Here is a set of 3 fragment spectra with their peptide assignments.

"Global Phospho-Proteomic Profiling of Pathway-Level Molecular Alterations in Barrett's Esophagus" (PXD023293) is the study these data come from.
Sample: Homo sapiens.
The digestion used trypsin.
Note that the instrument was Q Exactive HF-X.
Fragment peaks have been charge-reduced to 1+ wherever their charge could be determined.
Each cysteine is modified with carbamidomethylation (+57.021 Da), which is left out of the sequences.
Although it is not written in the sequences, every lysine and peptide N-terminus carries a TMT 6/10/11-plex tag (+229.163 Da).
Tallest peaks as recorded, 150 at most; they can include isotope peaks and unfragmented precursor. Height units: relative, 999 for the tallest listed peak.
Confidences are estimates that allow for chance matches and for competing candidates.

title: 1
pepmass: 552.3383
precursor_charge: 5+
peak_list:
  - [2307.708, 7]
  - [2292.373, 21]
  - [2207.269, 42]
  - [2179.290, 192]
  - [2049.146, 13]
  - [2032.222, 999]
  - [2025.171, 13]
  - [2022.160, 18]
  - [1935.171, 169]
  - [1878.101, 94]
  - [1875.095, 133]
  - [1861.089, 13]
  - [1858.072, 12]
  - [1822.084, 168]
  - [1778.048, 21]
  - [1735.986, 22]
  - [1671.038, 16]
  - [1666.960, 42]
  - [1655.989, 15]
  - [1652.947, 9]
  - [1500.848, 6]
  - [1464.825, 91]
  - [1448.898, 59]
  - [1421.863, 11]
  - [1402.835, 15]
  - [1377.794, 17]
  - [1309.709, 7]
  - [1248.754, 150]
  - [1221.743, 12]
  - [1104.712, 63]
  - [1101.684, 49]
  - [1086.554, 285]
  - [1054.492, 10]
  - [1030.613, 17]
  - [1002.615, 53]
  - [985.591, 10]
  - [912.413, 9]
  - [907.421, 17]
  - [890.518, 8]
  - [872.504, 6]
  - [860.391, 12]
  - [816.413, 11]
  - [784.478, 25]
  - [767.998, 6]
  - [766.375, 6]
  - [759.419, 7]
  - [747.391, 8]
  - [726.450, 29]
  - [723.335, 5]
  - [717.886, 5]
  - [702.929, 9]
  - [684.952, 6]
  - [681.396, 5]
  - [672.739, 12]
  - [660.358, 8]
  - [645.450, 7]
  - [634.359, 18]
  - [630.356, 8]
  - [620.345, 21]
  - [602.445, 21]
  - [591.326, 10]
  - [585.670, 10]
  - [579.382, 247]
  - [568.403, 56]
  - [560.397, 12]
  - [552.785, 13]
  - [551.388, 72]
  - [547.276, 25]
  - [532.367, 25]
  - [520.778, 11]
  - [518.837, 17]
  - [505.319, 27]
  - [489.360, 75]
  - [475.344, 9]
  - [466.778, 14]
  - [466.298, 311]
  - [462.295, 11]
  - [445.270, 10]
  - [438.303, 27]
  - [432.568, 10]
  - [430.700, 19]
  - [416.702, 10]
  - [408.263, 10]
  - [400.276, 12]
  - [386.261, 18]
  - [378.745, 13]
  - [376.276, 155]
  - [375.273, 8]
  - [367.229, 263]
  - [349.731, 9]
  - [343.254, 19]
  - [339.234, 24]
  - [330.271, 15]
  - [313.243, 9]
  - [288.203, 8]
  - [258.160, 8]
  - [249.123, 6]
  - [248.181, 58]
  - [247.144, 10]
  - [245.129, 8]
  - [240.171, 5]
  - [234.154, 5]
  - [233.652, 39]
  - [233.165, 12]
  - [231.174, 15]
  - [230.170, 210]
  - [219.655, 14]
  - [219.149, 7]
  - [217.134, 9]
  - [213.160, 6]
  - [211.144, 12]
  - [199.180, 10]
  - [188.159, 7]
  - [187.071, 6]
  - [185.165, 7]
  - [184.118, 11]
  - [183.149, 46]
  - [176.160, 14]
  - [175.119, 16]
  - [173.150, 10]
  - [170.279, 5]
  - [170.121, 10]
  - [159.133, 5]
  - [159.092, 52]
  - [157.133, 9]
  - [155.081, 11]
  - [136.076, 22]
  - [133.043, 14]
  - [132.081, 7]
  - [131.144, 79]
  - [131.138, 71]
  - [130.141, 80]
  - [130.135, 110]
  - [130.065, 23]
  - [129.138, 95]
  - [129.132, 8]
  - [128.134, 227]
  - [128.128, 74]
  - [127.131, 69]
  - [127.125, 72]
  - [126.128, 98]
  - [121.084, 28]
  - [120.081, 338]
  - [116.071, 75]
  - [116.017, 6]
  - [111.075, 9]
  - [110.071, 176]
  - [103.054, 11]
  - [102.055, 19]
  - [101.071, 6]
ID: HVLFPLKSEFVILRDEK
ID confidence: 0.99
Intensity explained: 71% | Order not shown by the fragments: L13-R14
Ion assignments:
  376.276 y1
  505.319 y2
  620.345 y3
  445.270 y5^2
  1002.615 y6
  1101.684 y7
  1248.754 y8
  1377.794 y9
  1464.825 y10
  1822.084 y11
  1935.171 y12
  2032.222 y13
  2179.290 y14
  2292.373 y15
  367.229 b1
  184.118 b1^2
  466.298 b2
  233.652 b2^2
  579.382 b3
  726.450 b4
  759.419 y4-NH3
  872.504 y5-NH3
  985.591 y6-NH3
  339.234 a1
  438.303 a2
  183.149 internal PL-CO
  185.165 internal VL-CO
  211.144 internal PL
  213.160 internal VL
  217.134 internal FP-CO
  219.149 internal FV-CO
  245.129 internal FP
  247.144 internal FV
  568.403 internal PLK
  784.478 internal PLKSE
  102.055 Imm-E
  110.071 Imm-H
  120.081 Imm-F
  230.170 tag ion
  126.128 reporter
  127.125 reporter
  127.131 reporter
  128.128 reporter
  128.134 reporter
  129.132 reporter
  129.138 reporter
  130.135 reporter
  130.141 reporter
  131.138 reporter
  131.144 reporter
  111.075 Imm-H isotope
  121.084 Imm-F isotope
  231.174 tag ion isotope
  234.154 b2^2 isotope

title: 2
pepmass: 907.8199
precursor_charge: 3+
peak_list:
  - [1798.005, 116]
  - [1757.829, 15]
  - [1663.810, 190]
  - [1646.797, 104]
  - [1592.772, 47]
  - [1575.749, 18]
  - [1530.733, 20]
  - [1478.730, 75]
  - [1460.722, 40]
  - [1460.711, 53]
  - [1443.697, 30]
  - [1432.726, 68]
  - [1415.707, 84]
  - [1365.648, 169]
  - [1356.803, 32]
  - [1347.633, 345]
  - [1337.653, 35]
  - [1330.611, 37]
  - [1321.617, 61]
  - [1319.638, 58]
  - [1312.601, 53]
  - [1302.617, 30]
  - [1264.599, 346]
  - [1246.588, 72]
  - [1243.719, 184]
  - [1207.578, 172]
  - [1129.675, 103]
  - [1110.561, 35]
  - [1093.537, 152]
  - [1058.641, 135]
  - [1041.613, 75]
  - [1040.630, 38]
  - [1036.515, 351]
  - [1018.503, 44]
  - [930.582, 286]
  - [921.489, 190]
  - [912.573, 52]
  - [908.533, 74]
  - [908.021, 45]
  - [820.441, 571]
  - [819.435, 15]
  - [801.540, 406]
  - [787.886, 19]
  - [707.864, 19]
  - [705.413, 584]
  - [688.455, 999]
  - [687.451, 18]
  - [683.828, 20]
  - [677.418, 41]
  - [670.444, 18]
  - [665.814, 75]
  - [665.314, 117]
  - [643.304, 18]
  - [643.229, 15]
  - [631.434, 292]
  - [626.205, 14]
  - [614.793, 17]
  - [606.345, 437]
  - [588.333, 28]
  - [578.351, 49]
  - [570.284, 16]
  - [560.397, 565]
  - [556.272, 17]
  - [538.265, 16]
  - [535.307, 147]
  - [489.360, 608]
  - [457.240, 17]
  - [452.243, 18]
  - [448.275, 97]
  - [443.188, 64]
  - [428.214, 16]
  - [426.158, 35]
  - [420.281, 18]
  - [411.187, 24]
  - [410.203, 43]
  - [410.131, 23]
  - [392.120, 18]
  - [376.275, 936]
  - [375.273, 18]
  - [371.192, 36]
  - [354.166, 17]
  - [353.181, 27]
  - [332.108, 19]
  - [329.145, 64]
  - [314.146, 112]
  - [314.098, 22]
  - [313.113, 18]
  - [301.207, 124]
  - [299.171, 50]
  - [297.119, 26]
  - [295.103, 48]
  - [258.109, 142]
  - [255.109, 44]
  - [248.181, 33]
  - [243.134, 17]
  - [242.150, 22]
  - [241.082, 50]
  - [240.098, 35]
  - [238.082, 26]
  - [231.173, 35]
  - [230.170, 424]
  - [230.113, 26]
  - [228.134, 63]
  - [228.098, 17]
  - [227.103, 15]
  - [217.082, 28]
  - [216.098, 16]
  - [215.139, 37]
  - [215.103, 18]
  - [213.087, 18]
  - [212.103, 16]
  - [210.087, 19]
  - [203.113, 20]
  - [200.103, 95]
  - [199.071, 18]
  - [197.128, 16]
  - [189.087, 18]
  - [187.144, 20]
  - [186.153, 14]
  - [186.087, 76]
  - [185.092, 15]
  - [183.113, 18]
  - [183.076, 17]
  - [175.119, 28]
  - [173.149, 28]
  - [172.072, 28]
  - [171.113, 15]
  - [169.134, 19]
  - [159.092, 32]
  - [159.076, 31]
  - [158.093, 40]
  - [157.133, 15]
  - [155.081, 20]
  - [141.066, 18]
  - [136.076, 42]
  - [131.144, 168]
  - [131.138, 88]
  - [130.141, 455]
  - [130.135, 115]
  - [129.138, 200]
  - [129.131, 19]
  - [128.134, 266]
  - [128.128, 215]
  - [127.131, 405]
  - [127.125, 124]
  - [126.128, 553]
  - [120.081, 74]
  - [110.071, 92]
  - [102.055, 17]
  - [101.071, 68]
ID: AFSAVDTDGNGTINAQELGAALK
ID confidence: 0.99
Intensity explained: 87% | Order not shown by the fragments: none
Ion assignments:
  376.275 y1
  489.360 y2
  560.397 y3
  631.434 y4
  688.455 y5
  801.540 y6
  930.582 y7
  1058.641 y8
  1129.675 y9
  1243.719 y10
  1356.803 y11
  301.207 b1
  448.275 b2
  535.307 b3
  606.345 b4
  705.413 b5
  820.441 b6
  921.489 b7
  1036.515 b8
  1093.537 b9
  1207.578 b10
  1264.599 b11
  1365.648 b12
  1478.730 b13
  1592.772 b14
  1663.810 b15
  912.573 y7-H2O
  1040.630 y8-H2O
  1041.613 y8-NH3
  588.333 b4-H2O
  1018.503 b8-H2O
  1246.588 b11-H2O
  1347.633 b12-H2O
  1460.722 b13-H2O
  1575.749 b14-NH3
  1646.797 b15-NH3
  420.281 a2
  578.351 a4
  677.418 a5
  1337.653 a12
  141.066 internal SA-H2O
  158.093 internal NA-CO
  159.076 internal SA
  171.113 internal AV
  172.072 internal GN
  186.087 internal NA
  187.144 internal TI-CO
  189.087 internal DT-CO
  197.128 internal TI-H2O
  199.071 internal DT-H2O
  200.103 internal AQ
  215.103 internal VD
  215.139 internal TI
  217.082 internal DT
  228.134 internal IN
  230.113 internal QE-CO
  240.098 internal QE-H2O
  242.150 internal LGA
  243.134 internal EL
  258.109 internal QE
  299.171 internal INA
  314.098 internal DTD-H2O
  314.146 internal NAQ
  329.145 internal AQE
  332.108 internal DTD
  353.181 internal QEL-H2O
  371.192 internal QEL
  428.214 internal QELG
  443.188 internal NAQE
  101.071 Imm-Q
  102.055 Imm-E
  120.081 Imm-F
  230.170 tag ion
  126.128 reporter
  127.125 reporter
  127.131 reporter
  128.128 reporter
  128.134 reporter
  129.131 reporter
  129.138 reporter
  130.135 reporter
  130.141 reporter
  131.138 reporter
  131.144 reporter
  231.173 tag ion isotope

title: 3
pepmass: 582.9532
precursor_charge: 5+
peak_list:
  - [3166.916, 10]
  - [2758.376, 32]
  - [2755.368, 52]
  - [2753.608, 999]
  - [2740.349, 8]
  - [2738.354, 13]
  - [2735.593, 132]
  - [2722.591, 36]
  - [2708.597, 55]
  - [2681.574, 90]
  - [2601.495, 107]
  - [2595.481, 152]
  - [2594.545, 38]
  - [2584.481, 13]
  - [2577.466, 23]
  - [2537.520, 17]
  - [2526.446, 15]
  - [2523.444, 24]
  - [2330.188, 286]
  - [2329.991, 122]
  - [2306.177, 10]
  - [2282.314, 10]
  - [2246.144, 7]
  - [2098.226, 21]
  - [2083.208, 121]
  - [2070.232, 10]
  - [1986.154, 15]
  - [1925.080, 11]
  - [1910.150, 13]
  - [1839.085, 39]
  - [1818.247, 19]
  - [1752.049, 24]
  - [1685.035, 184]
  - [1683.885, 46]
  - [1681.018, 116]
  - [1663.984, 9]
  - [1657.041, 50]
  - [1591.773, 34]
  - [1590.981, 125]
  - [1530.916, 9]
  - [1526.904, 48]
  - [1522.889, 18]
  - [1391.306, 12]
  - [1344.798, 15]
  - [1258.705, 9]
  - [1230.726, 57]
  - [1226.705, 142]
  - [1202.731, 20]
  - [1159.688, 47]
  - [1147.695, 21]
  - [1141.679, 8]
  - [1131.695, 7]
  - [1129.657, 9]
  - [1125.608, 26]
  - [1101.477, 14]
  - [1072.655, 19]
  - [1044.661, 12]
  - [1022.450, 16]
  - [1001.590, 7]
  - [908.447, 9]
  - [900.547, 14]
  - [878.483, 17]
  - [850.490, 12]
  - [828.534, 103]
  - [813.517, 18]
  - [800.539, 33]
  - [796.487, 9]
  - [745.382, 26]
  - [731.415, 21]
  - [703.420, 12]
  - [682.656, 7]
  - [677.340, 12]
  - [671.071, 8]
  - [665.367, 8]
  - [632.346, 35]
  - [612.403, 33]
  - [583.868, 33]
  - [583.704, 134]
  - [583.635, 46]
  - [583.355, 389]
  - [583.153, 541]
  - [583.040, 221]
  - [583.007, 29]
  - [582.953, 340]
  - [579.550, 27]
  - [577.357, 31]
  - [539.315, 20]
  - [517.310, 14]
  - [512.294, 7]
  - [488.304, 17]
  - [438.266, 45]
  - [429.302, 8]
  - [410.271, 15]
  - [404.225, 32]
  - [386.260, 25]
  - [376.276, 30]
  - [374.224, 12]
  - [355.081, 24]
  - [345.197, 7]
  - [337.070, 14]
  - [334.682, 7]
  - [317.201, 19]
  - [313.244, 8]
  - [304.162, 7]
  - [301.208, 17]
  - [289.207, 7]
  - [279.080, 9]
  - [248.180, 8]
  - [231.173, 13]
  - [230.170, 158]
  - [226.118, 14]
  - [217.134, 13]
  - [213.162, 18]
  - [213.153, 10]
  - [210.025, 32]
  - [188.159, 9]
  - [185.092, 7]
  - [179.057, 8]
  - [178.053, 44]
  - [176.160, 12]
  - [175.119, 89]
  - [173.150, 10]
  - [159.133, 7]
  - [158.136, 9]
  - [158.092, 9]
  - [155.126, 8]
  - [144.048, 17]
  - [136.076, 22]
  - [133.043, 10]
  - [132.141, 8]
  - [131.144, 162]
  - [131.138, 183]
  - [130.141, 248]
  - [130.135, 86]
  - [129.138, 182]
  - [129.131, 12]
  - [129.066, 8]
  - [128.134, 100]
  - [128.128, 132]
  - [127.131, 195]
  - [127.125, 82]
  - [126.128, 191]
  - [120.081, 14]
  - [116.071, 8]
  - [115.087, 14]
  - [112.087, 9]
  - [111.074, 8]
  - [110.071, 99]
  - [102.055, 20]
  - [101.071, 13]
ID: SGPKPFSAPKPQTSPSPKR
ID confidence: 0.99
Intensity explained: 53% | Order not shown by the fragments: P3-K4, P9-K10, P15-S16, P17-K18
Ion assignments:
  175.119 y1
  813.517 y5
  900.547 y6
  1001.590 y7
  1129.657 y8
  1226.705 y9
  1681.018 y11
  1752.049 y12
  1839.085 y13
  1986.154 y14
  2083.208 y15
  2537.520 y17
  2594.545 y18
  317.201 b1
  374.224 b2
  828.534 b4
  1072.655 b6
  1159.688 b7
  1230.726 b8
  1685.035 b10
  1910.150 b12
  671.071 b13^3
  2098.226 b14
  2282.314 b16
  158.092 y1-NH3
  612.403 y3-NH3
  796.487 y5-NH3
  1663.984 y11-NH3
  289.207 a1
  800.539 a4
  1044.661 a6
  1131.695 a7
  1202.731 a8
  1657.041 a10
  2070.232 a14
  579.550 prec-NH3^5
  582.953 prec^5
  101.071 Imm-Q
  112.087 Imm-R-NH3
  120.081 Imm-F
  230.170 tag ion
  126.128 reporter
  127.125 reporter
  127.131 reporter
  128.128 reporter
  128.134 reporter
  129.131 reporter
  129.138 reporter
  130.135 reporter
  130.141 reporter
  131.138 reporter
  131.144 reporter
  132.141 reporter isotope
  231.173 tag ion isotope
  583.153 prec^5 isotope
  583.355 prec^5 2nd isotope